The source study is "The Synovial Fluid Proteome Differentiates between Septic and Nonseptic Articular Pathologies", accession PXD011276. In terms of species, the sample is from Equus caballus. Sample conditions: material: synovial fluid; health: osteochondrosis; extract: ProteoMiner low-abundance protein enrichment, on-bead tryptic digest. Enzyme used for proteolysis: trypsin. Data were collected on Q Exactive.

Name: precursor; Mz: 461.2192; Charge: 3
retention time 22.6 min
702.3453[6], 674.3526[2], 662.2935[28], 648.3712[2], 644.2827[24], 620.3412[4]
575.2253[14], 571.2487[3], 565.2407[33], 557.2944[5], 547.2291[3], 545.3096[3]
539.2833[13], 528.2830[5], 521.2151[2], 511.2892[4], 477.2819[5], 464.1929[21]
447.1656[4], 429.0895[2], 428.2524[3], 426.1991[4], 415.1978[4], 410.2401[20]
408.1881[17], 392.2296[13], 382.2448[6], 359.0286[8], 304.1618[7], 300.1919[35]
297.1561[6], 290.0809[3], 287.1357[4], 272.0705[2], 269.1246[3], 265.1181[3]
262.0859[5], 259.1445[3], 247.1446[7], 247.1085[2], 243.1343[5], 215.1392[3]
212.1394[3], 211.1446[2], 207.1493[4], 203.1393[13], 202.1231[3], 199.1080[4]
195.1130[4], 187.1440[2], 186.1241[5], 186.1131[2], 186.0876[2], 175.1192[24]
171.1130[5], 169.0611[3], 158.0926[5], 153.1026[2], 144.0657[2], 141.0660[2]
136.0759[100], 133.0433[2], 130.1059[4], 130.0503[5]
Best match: EGKLEYPTC[+57.0215]ER
ID confidence: high
Chemical formula: C58H92N16O21S | Monoisotopic mass: 1380.6344 Da | Explained intensity: 63% | Cleavages seen: 7 of 10 | Neutral mass: 1380.636 Da | Residues the ladder does not order: E1-L4
Explained peaks:
702.3453[6] b6-H2O, 674.3526[2] ?, 662.2935[28] y5, 648.3712[2] ?, 644.2827[24] y5-H2O, 620.3412[4] ?
575.2253[14] ?, 571.2487[3] ?, 565.2407[33] y4, 557.2944[5] b5, 547.2291[3] y4-H2O, 545.3096[3] ?
539.2833[13] b5-H2O, 528.2830[5] ?, 521.2151[2] ?, 511.2892[4] ?, 477.2819[5] ?, 464.1929[21] y3
447.1656[4] y3-NH3, 429.0895[2] ?, 428.2524[3] b4, 426.1991[4] ?, 415.1978[4] ?, 410.2401[20] b4-H2O
408.1881[17] ?, 392.2296[13] ?, 382.2448[6] ?, 359.0286[8] ?, 304.1618[7] y2, 300.1919[35] ?
297.1561[6] b3-H2O, 290.0809[3] internal C[+57.0215]E, 287.1357[4] y2-NH3, 272.0705[2] internal C[+57.0215]E-H2O, 269.1246[3] ?, 265.1181[3] ?
262.0859[5] internal TC[+57.0215], 259.1445[3] ?, 247.1446[7] ?, 247.1085[2] ?, 243.1343[5] internal LE, 215.1392[3] internal LE-CO
212.1394[3] ?, 211.1446[2] ?, 207.1493[4] ?, 203.1393[13] ?, 202.1231[3] ?, 199.1080[4] internal PT
195.1130[4] ?, 187.1440[2] ?, 186.1241[5] internal GK, 186.1131[2] ?, 186.0876[2] ?, 175.1192[24] y1
171.1130[5] internal PT-CO, 169.0611[3] b2-H2O, 158.0926[5] y1-NH3, 153.1026[2] ?, 144.0657[2] ?, 141.0660[2] ?
136.0759[100] immonium Y, 133.0433[2] immonium C(cam), 130.1059[4] ?, 130.0503[5] ?